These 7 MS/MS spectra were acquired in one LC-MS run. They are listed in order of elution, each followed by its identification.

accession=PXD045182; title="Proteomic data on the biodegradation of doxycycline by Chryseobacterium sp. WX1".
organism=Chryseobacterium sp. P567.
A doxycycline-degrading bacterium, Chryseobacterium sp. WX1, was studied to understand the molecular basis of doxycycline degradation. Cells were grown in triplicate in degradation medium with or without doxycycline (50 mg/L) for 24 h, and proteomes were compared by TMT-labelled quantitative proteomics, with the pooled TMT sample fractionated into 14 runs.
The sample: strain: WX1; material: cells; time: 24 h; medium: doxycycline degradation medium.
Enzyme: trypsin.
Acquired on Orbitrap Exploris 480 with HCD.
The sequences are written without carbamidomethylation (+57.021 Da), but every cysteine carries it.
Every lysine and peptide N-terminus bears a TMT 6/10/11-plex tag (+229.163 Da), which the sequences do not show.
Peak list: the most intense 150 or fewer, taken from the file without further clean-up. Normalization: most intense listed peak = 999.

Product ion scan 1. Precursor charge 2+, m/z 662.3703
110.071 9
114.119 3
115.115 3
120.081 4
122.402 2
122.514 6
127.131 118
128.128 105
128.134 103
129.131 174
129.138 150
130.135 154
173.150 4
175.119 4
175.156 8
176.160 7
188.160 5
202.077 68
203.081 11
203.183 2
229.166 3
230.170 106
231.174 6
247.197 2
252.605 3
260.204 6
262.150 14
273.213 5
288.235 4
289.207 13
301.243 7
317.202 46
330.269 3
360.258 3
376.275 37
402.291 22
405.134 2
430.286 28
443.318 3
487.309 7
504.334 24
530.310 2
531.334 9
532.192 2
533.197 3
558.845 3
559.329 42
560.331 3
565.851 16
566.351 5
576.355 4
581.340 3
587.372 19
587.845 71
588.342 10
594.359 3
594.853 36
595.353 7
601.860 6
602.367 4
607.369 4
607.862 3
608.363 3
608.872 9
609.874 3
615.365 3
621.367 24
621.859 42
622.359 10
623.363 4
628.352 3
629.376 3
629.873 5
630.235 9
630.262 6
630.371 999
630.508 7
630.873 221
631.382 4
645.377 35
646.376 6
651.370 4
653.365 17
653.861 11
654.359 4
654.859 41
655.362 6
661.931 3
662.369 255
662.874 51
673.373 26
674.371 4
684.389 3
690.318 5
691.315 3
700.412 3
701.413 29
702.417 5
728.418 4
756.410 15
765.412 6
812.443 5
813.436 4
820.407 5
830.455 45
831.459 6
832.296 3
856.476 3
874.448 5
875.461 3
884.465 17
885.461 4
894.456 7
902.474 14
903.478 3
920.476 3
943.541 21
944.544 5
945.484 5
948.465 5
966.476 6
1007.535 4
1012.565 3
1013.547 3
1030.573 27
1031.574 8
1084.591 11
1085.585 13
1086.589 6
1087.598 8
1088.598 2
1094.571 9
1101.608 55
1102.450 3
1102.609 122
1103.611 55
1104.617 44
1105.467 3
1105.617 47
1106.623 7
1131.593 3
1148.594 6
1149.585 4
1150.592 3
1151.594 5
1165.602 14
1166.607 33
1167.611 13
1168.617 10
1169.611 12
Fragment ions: y1 +K = 376.275, y2 +Q = 504.334, y3 +M[Oxidation] = 651.370, y4 +N = 765.412, y5 +E = 894.456, y6 +I = 1007.535, b1 +S = 317.202, b2 +I = 430.286, b3 +E = 559.329, b4 +N = 673.373, b5 +M[Oxidation] = 820.407, b6 +Q = 948.465, y2-NH3 = 487.309, y3-CH4SO = 587.372, y4-CH4SO = 701.413, y5-CH4SO = 830.455, y6-CH4SO = 943.541, b5-CH4SO = 756.410, b6-CH4SO = 884.465, a1 = 289.207, a2 = 402.291, a3 = 531.334, a4 = 645.377, a6 = 920.476, prec-CH4SO++ = 630.371, prec-H2O++ = 653.365, prec++ = 662.369, tag ion = 230.170, reporter ion = 127.131, reporter ion = 128.128, reporter ion = 128.134, reporter ion = 129.131, reporter ion = 129.138, reporter ion = 130.135, tag ion 13C = 231.174, b3 13C = 560.331, prec-CH4SO++ 13C = 630.873, a4 13C = 646.376, prec-H2O++ 13C = 653.861, prec-H2O++ 13C2 = 654.359, prec++ 13C = 662.874, b4 13C = 674.371, y4-CH4SO 13C = 702.417, y5-CH4SO 13C = 831.459, b6-CH4SO 13C = 885.461, y6-CH4SO 13C = 944.544
Peptide: SIENM[Oxidation]QK (prob. 90%)

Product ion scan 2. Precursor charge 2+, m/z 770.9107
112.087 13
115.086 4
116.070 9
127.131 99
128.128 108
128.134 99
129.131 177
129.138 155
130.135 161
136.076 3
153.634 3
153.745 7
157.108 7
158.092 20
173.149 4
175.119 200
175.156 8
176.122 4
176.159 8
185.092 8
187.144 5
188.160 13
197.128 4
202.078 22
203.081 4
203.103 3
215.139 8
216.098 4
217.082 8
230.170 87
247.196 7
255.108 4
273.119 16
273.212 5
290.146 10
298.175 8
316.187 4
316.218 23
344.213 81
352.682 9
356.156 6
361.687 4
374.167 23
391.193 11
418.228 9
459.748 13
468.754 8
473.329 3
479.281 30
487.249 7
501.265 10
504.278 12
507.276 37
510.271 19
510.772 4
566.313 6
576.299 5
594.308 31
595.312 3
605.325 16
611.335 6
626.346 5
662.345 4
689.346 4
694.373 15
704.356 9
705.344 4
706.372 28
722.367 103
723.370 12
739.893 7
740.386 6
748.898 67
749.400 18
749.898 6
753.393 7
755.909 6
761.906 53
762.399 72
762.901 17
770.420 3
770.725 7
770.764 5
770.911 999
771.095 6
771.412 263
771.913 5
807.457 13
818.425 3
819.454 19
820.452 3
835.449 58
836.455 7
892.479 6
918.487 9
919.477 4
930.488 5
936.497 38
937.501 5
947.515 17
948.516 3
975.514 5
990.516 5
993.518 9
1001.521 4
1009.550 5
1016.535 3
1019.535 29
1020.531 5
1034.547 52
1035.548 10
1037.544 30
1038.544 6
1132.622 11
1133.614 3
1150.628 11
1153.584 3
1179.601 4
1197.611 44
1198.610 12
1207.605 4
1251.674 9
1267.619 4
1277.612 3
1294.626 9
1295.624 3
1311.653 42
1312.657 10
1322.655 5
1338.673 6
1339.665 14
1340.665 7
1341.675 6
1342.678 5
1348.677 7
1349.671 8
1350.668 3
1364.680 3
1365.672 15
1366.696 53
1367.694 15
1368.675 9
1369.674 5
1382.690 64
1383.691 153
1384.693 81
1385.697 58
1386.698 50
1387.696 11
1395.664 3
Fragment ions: y1 +R = 175.119, y2 +D = 290.146, y3 +T = 391.193, y4 +L = 504.278, y5 +T = 605.325, y6 +T = 706.372, y7 +I = 819.454, y8 +Q = 947.515, y9 +S = 1034.547, y10 +Y = 1197.611, b1 +N = 344.213, b2 +Y = 507.276, b3 +S = 594.308, b4 +Q = 722.367, b5 +I = 835.449, b6 +T = 936.497, b7 +T = 1037.544, b8 +L = 1150.628, b9 +T = 1251.674, b10 +D = 1366.696, y1-H2O = 157.108, y1-NH3 = 158.092, y2-NH3 = 273.119, y3-NH3 = 374.167, y4-NH3 = 487.249, y6-NH3 = 689.346, y8-NH3 = 930.488, y9-H2O = 1016.535, y10-H2O = 1179.601, b3-H2O = 576.299, b4-H2O = 704.356, b4-NH3 = 705.344, b5-NH3 = 818.425, b6-H2O = 918.487, b6-NH3 = 919.477, b7-H2O = 1019.535, b8-H2O = 1132.622, b10-NH3 = 1349.671, a1 = 316.218, a2 = 479.281, a3 = 566.313, a4 = 694.373, a5 = 807.457, a7 = 1009.550, prec-H2O++ = 761.906, prec-NH3++ = 762.399, prec++ = 770.911, internal TT-H2O = 185.092, internal IT-CO = 187.144, internal IT-H2O = 197.128, internal TT = 203.103, internal IT = 215.139, internal SQ = 216.098, internal TD = 217.082, internal ITT-H2O = 298.175, internal ITT = 316.187, imm R-NH3 = 112.087, imm Y = 136.076, tag ion = 230.170, reporter ion = 127.131, reporter ion = 128.128, reporter ion = 128.134, reporter ion = 129.131, reporter ion = 129.138, reporter ion = 130.135, y1 13C = 176.122, b3 13C = 595.312, b4 13C = 723.370, prec-NH3++ 13C = 762.901, prec++ 13C = 771.412, prec++ 13C2 = 771.913, y7 13C = 820.452, b5 13C = 836.455, b6 13C = 937.501, y8 13C = 948.516, b7-H2O 13C = 1020.531, y9 13C = 1035.548, b7 13C = 1038.544, y10 13C = 1198.610, b10-NH3 13C = 1350.668, b10 13C = 1367.694
Peptide: NYSQITTLTDR (prob. 99%)

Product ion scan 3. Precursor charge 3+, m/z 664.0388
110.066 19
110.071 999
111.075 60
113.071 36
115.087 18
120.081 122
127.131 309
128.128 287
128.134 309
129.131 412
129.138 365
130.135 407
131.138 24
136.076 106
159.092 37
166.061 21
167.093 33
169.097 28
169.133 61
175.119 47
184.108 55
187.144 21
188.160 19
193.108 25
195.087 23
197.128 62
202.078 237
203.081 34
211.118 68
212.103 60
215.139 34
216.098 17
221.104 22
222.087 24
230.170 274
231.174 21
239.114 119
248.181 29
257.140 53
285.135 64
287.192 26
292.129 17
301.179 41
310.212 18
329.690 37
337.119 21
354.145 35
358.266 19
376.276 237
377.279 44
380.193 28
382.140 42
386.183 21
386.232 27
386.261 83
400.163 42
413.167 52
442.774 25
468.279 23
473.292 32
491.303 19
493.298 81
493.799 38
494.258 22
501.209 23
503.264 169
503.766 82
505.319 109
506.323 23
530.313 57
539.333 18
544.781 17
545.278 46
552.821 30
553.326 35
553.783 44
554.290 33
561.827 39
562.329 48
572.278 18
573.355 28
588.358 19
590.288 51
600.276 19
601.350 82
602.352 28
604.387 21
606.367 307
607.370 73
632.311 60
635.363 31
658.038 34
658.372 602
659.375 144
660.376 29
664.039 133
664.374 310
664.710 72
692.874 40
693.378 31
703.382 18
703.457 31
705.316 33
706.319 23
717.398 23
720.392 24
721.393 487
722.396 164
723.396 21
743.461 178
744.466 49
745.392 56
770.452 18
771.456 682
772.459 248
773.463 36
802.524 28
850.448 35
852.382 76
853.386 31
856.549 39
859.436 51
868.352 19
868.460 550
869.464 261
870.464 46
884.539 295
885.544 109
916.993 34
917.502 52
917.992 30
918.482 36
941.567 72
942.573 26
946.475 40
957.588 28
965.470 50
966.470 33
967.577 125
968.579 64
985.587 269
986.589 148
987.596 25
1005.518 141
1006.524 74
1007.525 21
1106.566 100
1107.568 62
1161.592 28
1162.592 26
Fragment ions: y1 +K = 376.276, y2 +E = 505.319, y3 +T = 606.367, y4 +D = 721.393, y5 +F = 868.460, y6 +H = 1005.518, y6++ = 503.264, y7 +T = 1106.566, y7++ = 553.783, b1 +G = 287.192, b2 +V = 386.261, b3 +S = 473.292, b4 +G = 530.313, b5 +A = 601.350, b6 +G = 658.372, b7 +L = 771.456, b8 +I = 884.539, b9 +T = 985.587, b10++ +H = 561.827, b11++ +F = 635.363, b12++ +D = 692.874, y3-H2O = 588.358, y4-H2O = 703.382, y5-H2O = 850.448, y6-H2O++ = 494.258, y7-H2O++ = 544.781, y7-NH3++ = 545.278, b9-H2O = 967.577, b10-H2O++ = 552.821, a2 = 358.266, a5 = 573.355, a7 = 743.461, a8 = 856.549, a9 = 957.588, prec-H2O+++ = 658.038, prec+++ = 664.039, internal IT-CO = 187.144, internal IT-H2O = 197.128, internal TH-CO = 211.118, internal IT = 215.139, internal SGA = 216.098, internal TH-H2O = 221.104, internal TH = 239.114, internal HF-CO = 257.140, internal HF = 285.135, internal THF = 386.183, internal HFD = 400.163, internal THFD = 501.209, imm H = 110.071, imm F = 120.081, tag ion = 230.170, reporter ion = 127.131, reporter ion = 128.128, reporter ion = 128.134, reporter ion = 129.131, reporter ion = 129.138, reporter ion = 130.135, reporter ion = 131.138, imm H 13C = 111.075, tag ion 13C = 231.174, y1 13C = 377.279, y6++ 13C = 503.766, y2 13C = 506.323, b10-H2O++ 13C = 553.326, y7++ 13C = 554.290, b10++ 13C = 562.329, b5 13C = 602.352, y3 13C = 607.370, b6 13C = 659.375, b6 13C2 = 660.376, prec+++ 13C = 664.374, prec+++ 13C2 = 664.710, b12++ 13C = 693.378, y4 13C = 722.396, y4 13C2 = 723.396, a7 13C = 744.466, b7 13C = 772.459, b7 13C2 = 773.463, y5 13C = 869.464, y5 13C2 = 870.464, b8 13C = 885.544, b9-H2O 13C = 968.579, b9 13C = 986.589, b9 13C2 = 987.596, y6 13C = 1006.524, y6 13C2 = 1007.525, y7 13C = 1107.568
Peptide: GVSGAGLITHFDTEK (prob. 99%)

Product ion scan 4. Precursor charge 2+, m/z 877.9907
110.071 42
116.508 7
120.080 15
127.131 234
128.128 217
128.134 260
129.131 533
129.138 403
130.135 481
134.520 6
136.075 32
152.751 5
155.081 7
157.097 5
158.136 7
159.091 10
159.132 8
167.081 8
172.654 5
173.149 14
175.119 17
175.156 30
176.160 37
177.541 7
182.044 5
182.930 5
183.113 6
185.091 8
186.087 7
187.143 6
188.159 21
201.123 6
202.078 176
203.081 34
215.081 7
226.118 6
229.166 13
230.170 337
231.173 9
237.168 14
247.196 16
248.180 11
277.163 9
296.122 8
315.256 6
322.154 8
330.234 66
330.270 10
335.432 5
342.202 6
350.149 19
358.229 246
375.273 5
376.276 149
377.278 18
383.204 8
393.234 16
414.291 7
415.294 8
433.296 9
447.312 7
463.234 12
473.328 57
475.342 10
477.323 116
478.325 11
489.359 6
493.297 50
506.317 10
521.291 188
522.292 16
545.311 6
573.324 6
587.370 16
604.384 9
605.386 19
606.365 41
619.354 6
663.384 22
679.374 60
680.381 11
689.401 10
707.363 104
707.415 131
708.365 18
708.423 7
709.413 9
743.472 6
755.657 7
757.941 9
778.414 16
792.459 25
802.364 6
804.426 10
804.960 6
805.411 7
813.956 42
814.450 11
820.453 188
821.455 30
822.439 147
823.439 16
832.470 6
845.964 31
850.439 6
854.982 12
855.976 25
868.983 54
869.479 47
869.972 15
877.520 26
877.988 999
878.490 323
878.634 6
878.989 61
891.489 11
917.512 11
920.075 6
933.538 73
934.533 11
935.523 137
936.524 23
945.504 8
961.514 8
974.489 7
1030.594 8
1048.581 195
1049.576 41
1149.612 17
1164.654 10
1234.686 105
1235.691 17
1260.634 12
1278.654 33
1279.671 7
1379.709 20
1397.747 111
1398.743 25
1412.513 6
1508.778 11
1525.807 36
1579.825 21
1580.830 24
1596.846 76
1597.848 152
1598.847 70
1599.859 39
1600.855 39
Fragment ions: y1 +K = 376.276, y2 +T = 477.323, y3 +E = 606.365, y4 +T = 707.415, y5 +D = 822.439, y6 +I = 935.523, y8 +WL = 1234.686, y9 +Y = 1397.747, b1 +Q = 358.229, b2 +Y = 521.291, b3 +W = 707.363, b4 +L = 820.453, b5 +I = 933.538, b7 +DT = 1149.612, b8 +E = 1278.654, b9 +T = 1379.709, y4-H2O = 689.401, y5-H2O = 804.426, y5-NH3 = 805.411, y6-H2O = 917.512, y7-H2O = 1030.594, b8-H2O = 1260.634, a1 = 330.234, a2 = 493.297, a3 = 679.374, a4 = 792.459, prec-H2O++ = 868.983, prec++ = 877.988, internal YW-CO = 322.154, internal LID = 342.202, internal YW = 350.149, internal YWL = 463.234, imm Y = 136.075, imm W = 159.091, tag ion = 230.170, reporter ion = 127.131, reporter ion = 128.128, reporter ion = 128.134, reporter ion = 129.131, reporter ion = 129.138, reporter ion = 130.135, tag ion 13C = 231.173, y1 13C = 377.278, y2 13C = 478.325, b2 13C = 522.292, a3 13C = 680.381, b3 13C = 708.365, y4 13C = 708.423, b4 13C = 821.455, y5 13C = 823.439, prec-H2O++ 13C = 869.479, prec++ 13C = 878.490, prec++ 13C2 = 878.989, y6 13C = 936.524, y8 13C = 1235.691, y9 13C = 1398.743
Peptide: QYWLIDTETK (prob. 99%)

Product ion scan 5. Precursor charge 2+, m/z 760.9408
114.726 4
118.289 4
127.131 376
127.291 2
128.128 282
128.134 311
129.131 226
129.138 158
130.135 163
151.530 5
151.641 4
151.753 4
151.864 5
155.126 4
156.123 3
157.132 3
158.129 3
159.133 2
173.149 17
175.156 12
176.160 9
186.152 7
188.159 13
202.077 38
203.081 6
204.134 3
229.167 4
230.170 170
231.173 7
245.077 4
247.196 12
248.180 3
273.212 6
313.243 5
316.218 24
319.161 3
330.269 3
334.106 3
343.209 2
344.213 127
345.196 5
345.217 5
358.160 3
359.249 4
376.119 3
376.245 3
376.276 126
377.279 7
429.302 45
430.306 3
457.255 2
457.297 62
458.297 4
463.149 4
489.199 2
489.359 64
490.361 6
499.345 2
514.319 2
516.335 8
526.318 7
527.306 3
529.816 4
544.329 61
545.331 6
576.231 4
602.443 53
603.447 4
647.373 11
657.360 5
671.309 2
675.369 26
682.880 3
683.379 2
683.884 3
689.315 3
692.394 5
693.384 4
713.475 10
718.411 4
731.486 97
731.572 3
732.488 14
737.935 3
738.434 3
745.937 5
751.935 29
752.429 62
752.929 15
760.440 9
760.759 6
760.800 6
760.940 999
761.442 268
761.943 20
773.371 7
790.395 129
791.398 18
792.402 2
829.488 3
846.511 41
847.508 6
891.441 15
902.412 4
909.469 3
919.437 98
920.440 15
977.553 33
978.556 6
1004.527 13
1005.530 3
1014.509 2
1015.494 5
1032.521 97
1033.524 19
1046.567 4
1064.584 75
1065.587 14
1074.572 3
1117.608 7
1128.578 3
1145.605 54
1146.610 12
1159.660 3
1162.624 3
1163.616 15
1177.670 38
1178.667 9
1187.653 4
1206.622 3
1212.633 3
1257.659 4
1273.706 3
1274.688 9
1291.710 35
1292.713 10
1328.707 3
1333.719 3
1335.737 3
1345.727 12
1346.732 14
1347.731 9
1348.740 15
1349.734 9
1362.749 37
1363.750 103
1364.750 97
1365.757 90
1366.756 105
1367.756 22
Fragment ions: y1 +K = 376.276, y2 +L = 489.359, y3 +L = 602.443, y4 +E = 731.486, y5 +D = 846.511, y6 +M = 977.553, y7 +S = 1064.584, y8 +L = 1177.670, b1 +N = 344.213, b2 +L = 457.297, b3 +S = 544.329, b4 +M = 675.369, b5 +D = 790.395, b6 +E = 919.437, b7 +L = 1032.521, b8 +L = 1145.605, y1-NH3 = 359.249, y4-H2O = 713.475, y5-NH3 = 829.488, y7-H2O = 1046.567, y8-H2O = 1159.660, b3-H2O = 526.318, b3-NH3 = 527.306, b4-H2O = 657.360, b5-NH3 = 773.371, b6-NH3 = 902.412, b7-H2O = 1014.509, b7-NH3 = 1015.494, b8-NH3 = 1128.578, a1 = 316.218, a2 = 429.302, a3 = 516.335, a4 = 647.373, a6 = 891.441, a7 = 1004.527, a8 = 1117.608, prec-H2O++ = 751.935, prec-NH3++ = 752.429, prec++ = 760.940, internal DE = 245.077, internal SMD = 334.106, internal DEL = 358.160, internal MDE = 376.119, internal SMDE = 463.149, internal MDEL = 489.199, tag ion = 230.170, reporter ion = 127.131, reporter ion = 128.128, reporter ion = 128.134, reporter ion = 129.131, reporter ion = 129.138, reporter ion = 130.135, tag ion 13C = 231.173, b1 13C = 345.217, y1 13C = 377.279, a2 13C = 430.306, b2 13C = 458.297, y2 13C = 490.361, b3 13C = 545.331, y3 13C = 603.447, y4 13C = 732.488, prec-NH3++ 13C = 752.929, prec++ 13C = 761.442, prec++ 13C2 = 761.943, b5 13C = 791.398, b5 13C2 = 792.402, y5 13C = 847.508, b6 13C = 920.440, y6 13C = 978.556, a7 13C = 1005.530, b7 13C = 1033.524, y7 13C = 1065.587, b8 13C = 1146.610, y8 13C = 1178.667
Peptide: NLSMDELLK (prob. 99%)

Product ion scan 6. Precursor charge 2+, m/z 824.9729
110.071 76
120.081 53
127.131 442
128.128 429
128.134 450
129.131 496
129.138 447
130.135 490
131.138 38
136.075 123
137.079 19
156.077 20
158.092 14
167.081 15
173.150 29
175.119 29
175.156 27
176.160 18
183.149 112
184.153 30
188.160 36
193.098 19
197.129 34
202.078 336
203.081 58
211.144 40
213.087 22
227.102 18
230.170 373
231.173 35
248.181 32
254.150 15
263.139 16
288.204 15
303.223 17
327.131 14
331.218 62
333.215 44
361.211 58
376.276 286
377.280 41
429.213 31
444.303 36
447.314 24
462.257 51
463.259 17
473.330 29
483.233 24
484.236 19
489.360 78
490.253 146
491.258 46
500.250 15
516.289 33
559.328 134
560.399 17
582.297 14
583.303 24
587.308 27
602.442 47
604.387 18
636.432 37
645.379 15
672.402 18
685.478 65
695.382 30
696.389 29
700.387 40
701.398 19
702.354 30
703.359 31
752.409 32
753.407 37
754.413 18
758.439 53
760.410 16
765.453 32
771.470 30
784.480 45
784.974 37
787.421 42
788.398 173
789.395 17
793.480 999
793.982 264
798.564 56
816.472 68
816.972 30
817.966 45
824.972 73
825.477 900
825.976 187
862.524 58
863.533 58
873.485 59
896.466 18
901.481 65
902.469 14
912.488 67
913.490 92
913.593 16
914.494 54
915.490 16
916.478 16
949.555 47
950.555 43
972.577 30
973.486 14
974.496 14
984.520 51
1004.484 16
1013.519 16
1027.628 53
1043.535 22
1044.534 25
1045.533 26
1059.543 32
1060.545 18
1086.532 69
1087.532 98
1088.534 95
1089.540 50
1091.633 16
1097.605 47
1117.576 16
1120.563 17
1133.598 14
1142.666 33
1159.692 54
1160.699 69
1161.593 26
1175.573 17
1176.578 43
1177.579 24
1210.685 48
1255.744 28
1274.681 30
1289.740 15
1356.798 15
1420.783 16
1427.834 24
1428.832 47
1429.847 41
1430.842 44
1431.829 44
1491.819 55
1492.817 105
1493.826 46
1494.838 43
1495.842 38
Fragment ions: y1 +K = 376.276, y2 +I = 489.360, y3 +F = 636.432, y5 +PE = 862.524, y6 +S = 949.555, y8 +PI = 1159.692, b1 +M = 361.211, b2 +E = 490.253, b3 +P = 587.308, b4 +I = 700.387, b5 +S = 787.421, b7 +PE = 1013.519, y8-NH3 = 1142.666, a1 = 333.215, a2 = 462.257, prec++ = 824.972, imm F = 120.081, tag ion = 230.170, reporter ion = 127.131, reporter ion = 128.128, reporter ion = 128.134, reporter ion = 129.131, reporter ion = 129.138, reporter ion = 130.135, reporter ion = 131.138, tag ion 13C = 231.173, y1 13C = 377.280, a2 13C = 463.259, b2 13C = 491.258, y5 13C = 863.533, y6 13C = 950.555, y8 13C = 1160.699
Peptide: MEPISPEFIK (prob. 99%)

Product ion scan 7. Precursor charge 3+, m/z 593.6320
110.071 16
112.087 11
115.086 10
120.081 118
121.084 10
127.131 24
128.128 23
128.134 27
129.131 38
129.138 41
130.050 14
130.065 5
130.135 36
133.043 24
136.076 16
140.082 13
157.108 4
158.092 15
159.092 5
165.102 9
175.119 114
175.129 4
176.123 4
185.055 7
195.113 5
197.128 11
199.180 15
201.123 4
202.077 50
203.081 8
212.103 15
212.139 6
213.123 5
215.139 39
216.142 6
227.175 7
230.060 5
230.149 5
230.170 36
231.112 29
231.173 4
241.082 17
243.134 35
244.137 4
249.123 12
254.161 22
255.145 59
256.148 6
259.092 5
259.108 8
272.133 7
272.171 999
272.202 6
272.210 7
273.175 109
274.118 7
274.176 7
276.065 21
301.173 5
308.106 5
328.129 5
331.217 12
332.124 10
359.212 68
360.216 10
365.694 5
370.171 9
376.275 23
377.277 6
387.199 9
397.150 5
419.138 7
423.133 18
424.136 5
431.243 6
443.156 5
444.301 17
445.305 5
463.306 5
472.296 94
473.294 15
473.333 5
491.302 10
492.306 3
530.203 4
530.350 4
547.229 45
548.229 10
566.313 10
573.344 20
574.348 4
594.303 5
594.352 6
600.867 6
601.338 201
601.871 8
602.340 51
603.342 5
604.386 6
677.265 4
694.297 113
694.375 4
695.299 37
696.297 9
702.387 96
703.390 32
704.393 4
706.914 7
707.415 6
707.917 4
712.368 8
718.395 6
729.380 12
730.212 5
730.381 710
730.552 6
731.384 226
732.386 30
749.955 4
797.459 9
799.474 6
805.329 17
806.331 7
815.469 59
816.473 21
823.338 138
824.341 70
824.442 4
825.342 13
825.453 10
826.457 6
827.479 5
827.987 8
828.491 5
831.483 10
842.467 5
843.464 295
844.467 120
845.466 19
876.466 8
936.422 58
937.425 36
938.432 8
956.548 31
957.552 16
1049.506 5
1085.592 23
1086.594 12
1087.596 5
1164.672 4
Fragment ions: y1 +R = 175.119, y2 +P = 272.171, y3 +D = 387.199, y4 +C = 547.229, y4++ = 274.118, y5 +F = 694.297, y6 +E = 823.338, y7 +I = 936.422, y8 +I = 1049.506, b1 +E = 359.212, b2 +I = 472.296, b3 +E = 601.338, b4 +E = 730.381, b5 +I = 843.464, b6 +I = 956.548, b7 +E = 1085.592, y1-H2O = 157.108, y1-NH3 = 158.092, y2-H2O = 254.161, y2-NH3 = 255.145, y3-NH3 = 370.171, y4-NH3 = 530.203, y5-NH3 = 677.265, y6-H2O = 805.329, b4-H2O = 712.368, b5-H2O = 825.453, a1 = 331.217, a2 = 444.301, a3 = 573.344, a4 = 702.387, a5 = 815.469, internal II-CO = 199.180, internal IE-CO = 215.139, internal II = 227.175, internal EE-H2O = 241.082, internal IE = 243.134, internal EE = 259.092, internal CD = 276.065, internal FC = 308.106, internal FCD = 423.133, imm R-NH3 = 112.087, imm F = 120.081, imm C(cam) = 133.043, tag ion = 230.170, reporter ion = 127.131, reporter ion = 128.128, reporter ion = 128.134, reporter ion = 129.131, reporter ion = 129.138, reporter ion = 130.135, imm F 13C = 121.084, y1 13C = 176.123, internal IE-CO 13C = 216.142, tag ion 13C = 231.173, internal IE 13C = 244.137, y2-NH3 13C = 256.148, y2 13C = 273.175, y2 13C2 = 274.176, b1 13C = 360.216, internal FCD 13C = 424.136, a2 13C = 445.305, y4 13C = 548.229, a3 13C = 574.348, b3 13C = 602.340, b3 13C2 = 603.342, y5 13C = 695.299, y5 13C2 = 696.297, a4 13C = 703.390, a4 13C2 = 704.393, b4 13C = 731.384, b4 13C2 = 732.386, y6-H2O 13C = 806.331, a5 13C = 816.473, y6 13C = 824.341, y6 13C2 = 825.342, b5-H2O 13C = 826.457, b5 13C = 844.467, b5 13C2 = 845.466, y7 13C = 937.425, y7 13C2 = 938.432, b6 13C = 957.552, b7 13C = 1086.594, b7 13C2 = 1087.596
Peptide: EIEEIIEFCDPR (prob. 99%)